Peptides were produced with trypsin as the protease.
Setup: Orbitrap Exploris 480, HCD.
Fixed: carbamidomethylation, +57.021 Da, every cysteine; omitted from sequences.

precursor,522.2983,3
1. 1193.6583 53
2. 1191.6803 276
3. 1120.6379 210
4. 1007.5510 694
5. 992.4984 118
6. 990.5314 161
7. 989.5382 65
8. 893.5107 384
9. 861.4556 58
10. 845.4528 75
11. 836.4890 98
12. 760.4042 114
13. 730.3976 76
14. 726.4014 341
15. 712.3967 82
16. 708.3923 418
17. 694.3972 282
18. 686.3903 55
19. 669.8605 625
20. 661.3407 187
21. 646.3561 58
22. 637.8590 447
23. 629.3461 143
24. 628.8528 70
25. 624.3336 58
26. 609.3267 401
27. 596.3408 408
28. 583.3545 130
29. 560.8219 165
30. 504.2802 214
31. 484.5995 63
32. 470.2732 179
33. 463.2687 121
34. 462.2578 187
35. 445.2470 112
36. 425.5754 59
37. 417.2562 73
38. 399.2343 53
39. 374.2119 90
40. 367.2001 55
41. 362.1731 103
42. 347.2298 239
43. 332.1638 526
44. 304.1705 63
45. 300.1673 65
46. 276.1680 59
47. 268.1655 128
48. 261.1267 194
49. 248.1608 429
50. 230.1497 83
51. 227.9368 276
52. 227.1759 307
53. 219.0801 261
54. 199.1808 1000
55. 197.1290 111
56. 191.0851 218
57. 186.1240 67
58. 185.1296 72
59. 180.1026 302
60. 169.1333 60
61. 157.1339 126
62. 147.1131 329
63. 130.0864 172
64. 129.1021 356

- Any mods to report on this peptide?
  Yes. What should be reported: oxidation on M3.

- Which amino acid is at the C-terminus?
  K, that is, lysine.

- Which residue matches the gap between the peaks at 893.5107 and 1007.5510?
  They sit 114.0403 apart, and that matches asparagine (N) (residue mass 114.0429).

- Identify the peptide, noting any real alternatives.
  ILM(ox)AINGKVFDVTK
Match confidence: near certain, 99%

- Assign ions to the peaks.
  y1-H2O 129.10 | y1-NH3 130.09 | y1 147.11 | internal-AI-CO 157.13 | internal-AI 185.13 | internal-GK 186.12 | internal-M(ox)A-CO 191.09 | a2 199.18 | internal-M(ox)A 219.08 | b2 227.18 | y2-H2O 230.15 | y2 248.16 | internal-LM(ox) 261.13 | internal-NGK 300.17 | internal-LM(ox)A 332.16 | y3 347.23 | internal-VFD 362.17 | b3 374.21 | internal-NGKV 399.23 | a4 417.26 | b4 445.25 | y4 462.26 | b9-NH3++ 470.27 | y13+++ 484.60 | y9++ 504.28 | y10++ 560.82 | y11++ 596.34 | y5 609.33 | y12-CH4SO++ 637.86 | y12-NH3++ 661.34 | y12++ 669.86 | y13-CH4SO++ 694.40 | y6 708.39 | y13++ 726.40 | y7 836.49 | y8 893.51 | y9-H2O 989.54 | y9-NH3 990.53 | y9 1007.55 | y10 1120.64 | y11 1191.68